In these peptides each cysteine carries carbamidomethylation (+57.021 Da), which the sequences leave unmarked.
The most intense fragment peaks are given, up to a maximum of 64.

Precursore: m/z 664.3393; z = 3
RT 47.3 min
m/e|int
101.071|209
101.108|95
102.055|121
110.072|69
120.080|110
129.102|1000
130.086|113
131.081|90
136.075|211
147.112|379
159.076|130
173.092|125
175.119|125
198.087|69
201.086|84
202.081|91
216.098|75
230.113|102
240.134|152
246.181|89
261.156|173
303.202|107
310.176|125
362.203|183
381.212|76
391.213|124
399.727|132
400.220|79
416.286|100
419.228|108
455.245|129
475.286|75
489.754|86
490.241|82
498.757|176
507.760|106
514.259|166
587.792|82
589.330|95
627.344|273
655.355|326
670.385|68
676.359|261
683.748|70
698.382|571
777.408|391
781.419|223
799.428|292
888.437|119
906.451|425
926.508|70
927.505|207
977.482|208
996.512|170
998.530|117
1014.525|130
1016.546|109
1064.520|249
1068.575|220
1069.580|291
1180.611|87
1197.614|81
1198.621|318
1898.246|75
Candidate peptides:
1) IRDELATQSAETSNLTNK, probability 99%
Mods: none
Formula: C81H139N25O33
Theoretical neutral mass: 1989.9967 Da
Mass error: -0.3 ppm
Cleavages seen: 14 of 17
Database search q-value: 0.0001
Precursor neutral mass: 1989.996 Da
Stretches of unproven order: I1-E4
Interpreted peaks: 129.102 -> y1-H2O, 698.382 -> b6, 906.451 -> y8, 777.408 -> y7, 147.112 -> y1, 799.428 -> b7, 627.344 -> b5, 676.359 -> y6, 1064.520 -> y10, 781.419 -> b7-H2O, 101.071 -> imm(Q), 977.482 -> y9, 362.203 -> y3, 498.757 -> b9-H2O++, 261.156 -> y2, 996.512 -> b9-H2O, 514.259 -> b4, 159.076 -> int(SA), 1014.525 -> b9, 455.245 -> b8-H2O++, 173.092 -> y3-NH3++, 391.213 -> b7-H2O++, 102.055 -> imm(E), 888.437 -> y8-H2O, 130.086 -> y1-NH3, 507.760 -> b9++, 230.113 -> int(TQ), 101.108 -> imm(K), 589.330 -> y5, 202.081 -> int(SN), 131.081 -> y2++, 201.086 -> int(AE), 587.792 -> y11-H2O++, 400.220 -> b7++, 475.286 -> y4, 216.098 -> int(QS), 198.087 -> int(QS-H2O), 670.385 -> a6

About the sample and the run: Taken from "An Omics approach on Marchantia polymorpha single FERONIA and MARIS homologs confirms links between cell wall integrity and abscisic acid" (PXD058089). organism=Marchantia polymorpha. Recorded for this sample: run type: fraction series; material: thallus with rhizoids; pooled conditions: Tak-1, Tak-2, Mpfer-1, Mpmri-1; extract: strong cation exchange fractionation; fraction: SCX fraction 7. The protease used was trypsin. The fragmentation method was HCD, and the measurements were made on Q Exactive Plus.